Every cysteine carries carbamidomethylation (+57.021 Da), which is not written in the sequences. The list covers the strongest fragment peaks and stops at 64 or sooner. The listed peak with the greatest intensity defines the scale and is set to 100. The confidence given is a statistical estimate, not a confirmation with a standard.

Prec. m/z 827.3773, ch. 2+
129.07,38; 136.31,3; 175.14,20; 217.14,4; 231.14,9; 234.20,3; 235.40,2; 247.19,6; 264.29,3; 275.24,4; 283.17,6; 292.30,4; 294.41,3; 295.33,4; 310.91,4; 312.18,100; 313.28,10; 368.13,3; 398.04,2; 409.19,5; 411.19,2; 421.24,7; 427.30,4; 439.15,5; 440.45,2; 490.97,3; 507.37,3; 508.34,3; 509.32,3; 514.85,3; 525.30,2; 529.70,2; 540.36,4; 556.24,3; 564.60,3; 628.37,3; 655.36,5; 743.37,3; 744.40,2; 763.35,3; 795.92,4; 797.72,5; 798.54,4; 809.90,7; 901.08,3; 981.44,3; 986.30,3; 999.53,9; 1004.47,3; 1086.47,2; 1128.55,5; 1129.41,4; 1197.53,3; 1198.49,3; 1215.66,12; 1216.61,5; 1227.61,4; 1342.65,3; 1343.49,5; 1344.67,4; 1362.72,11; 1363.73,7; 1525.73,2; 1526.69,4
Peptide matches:
#1 KYFSESDEQIN[+0.9840]HR [99%]
Mods: deamidation on N11
Mass error: -1.8 ppm
Matched intensity: 61%
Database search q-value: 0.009
Protein: Triosephosphate isomerase (tpiA, A0A2P7EG29)
Neutral mass: 1652.740 Da
Fragment ions: Imm-Y (136.31); y1 (175.14); a2 (264.29); b2-NH3 (275.24); b2 (292.30); y2-NH3 (295.33); y2 (312.18); y3-H2O (409.19); a3 (411.19); b3-H2O (421.24); y3 (427.30); b3 (439.15); b4-H2O (508.34); y4 (540.36); b5 (655.36); y12++ (763.35); y8-H2O (981.44); b8 (986.30); y8 (999.53); y9 (1128.55); y9 13C (1129.41); y10-H2O (1197.53); y10-NH3 (1198.49); y10 (1215.66); y10 13C (1216.61); b10 (1227.61); b11 (1342.65); y11 (1362.72); y11 13C (1363.73); y12 (1525.73)

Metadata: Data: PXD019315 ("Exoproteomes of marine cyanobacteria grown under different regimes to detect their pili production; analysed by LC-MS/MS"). The sample material stems from Synechococcus sp. The study asks whether a type IV pilus helps marine picocyanobacteria stay suspended in the water column. Exoproteomes and cellular proteomes of wild-type Synechococcus sp. WH7803 were compared with a pili deletion mutant grown in ASW medium under optimal conditions. Recorded for this sample: strain: WH7803; genotype: wild type; medium: ASW medium. Digestion of the proteins employed trypsin. The fragmentation method was HCD, and the measurements were made on Orbitrap Fusion. Fragment tolerance: 0.5 m/z.